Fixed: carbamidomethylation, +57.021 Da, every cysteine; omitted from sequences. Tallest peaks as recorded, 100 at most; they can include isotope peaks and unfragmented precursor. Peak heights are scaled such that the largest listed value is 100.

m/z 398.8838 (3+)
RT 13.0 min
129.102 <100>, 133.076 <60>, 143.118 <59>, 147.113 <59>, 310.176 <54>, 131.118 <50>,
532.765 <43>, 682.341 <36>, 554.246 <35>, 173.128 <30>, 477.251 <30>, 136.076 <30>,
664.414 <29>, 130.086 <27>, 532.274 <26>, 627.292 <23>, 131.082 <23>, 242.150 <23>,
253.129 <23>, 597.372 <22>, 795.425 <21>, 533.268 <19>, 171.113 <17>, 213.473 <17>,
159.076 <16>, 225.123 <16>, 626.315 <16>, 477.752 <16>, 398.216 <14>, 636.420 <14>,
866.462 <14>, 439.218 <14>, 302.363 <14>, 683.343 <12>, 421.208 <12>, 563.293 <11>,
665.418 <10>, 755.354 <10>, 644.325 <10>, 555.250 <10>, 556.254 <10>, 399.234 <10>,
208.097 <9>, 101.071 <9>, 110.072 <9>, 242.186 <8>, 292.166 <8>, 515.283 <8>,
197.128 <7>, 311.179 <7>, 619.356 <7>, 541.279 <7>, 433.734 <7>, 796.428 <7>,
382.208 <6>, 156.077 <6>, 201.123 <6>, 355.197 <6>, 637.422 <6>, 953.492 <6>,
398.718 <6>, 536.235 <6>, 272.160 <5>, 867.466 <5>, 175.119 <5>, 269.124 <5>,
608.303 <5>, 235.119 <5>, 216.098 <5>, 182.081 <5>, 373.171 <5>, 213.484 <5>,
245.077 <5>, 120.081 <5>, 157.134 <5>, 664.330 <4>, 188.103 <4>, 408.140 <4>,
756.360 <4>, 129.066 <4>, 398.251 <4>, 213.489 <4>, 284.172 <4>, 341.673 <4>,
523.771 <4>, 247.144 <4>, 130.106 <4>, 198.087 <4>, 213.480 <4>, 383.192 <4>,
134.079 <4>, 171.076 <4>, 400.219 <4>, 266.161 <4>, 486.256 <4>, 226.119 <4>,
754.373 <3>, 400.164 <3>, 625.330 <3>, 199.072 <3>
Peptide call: LQSALKDEYK
Match probability: 0.99
Other possibilities: n/a
Modified residues: none
Formula: C53H87N13O18
Precursor error: +0.3 ppm
Backbone bonds with an ion: 9 of 9
Protein: Ferrochelatase (hemH, Q5ZYE7)
Observed mass: 1193.630 Da
Stretches of unproven order: none
Matched peaks:
147.113 y1
310.176 y2
439.218 y3
554.246 y4
682.341 y5
341.673 y5 2+
795.425 y6
866.462 y7
433.734 y7 2+
953.492 y8
477.251 y8 2+
541.279 y9 2+
242.150 b2
129.102 y1-H2O
130.086 y1-NH3
292.166 y2-H2O
421.208 y3-H2O
536.235 y4-H2O
664.330 y5-H2O
532.274 y9-H2O 2+
532.765 y9-NH3 2+
225.123 b2-NH3
382.208 b4-H2O
383.192 b4-NH3
272.160 internal SAL
373.171 internal KDE
400.219 internal QSAL
408.140 internal DEY
486.256 internal LKDE
101.071 Imm-Q
136.076 Imm-Y
130.106 y1-H2O isotope
311.179 y2 isotope
477.752 y8 2+ isotope
533.268 y9-NH3 2+ isotope
555.250 y4 isotope
683.343 y5 isotope
796.428 y6 isotope
867.466 y7 isotope

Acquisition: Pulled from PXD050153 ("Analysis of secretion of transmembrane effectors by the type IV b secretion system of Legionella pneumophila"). Sample: Legionella pneumophila. Digest: trypsin. Instrument: Q Exactive, HCD.